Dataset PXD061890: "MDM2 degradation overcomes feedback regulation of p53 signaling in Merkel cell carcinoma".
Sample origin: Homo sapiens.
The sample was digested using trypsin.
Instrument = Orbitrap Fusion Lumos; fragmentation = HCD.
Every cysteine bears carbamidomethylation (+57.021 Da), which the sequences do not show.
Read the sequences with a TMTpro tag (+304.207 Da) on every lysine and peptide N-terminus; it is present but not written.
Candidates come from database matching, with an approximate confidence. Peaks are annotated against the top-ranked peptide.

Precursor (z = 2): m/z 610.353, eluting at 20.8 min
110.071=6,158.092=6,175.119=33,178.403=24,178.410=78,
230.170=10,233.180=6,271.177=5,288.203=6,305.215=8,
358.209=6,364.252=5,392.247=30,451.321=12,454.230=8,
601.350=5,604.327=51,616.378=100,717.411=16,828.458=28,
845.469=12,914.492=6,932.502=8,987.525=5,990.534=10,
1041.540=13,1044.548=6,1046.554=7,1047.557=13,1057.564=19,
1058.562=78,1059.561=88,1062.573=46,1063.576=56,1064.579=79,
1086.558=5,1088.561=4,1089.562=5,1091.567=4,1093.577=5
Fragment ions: y1 +R 175.119, y2 +L 288.203, y5 +LQS 616.378, y7 +PD 828.458, b1 +S 392.247, b3 +PD 604.327, b4 +L 717.411, b5 +Q 845.469, b6 +S 932.502, y1-NH3 158.092, y2-NH3 271.177, y3-NH3 358.209, b6-H2O 914.492, a1 364.252, precursor-H2O^2 601.350, int PDLQ 454.230, intact tag 305.215
Best hit: SPDLQSLR, probability 0.99
Modifications: only the fixed ones
Calculated monoisotopic mass: 1218.6893 Da
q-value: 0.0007
Observed mass: 1218.691 Da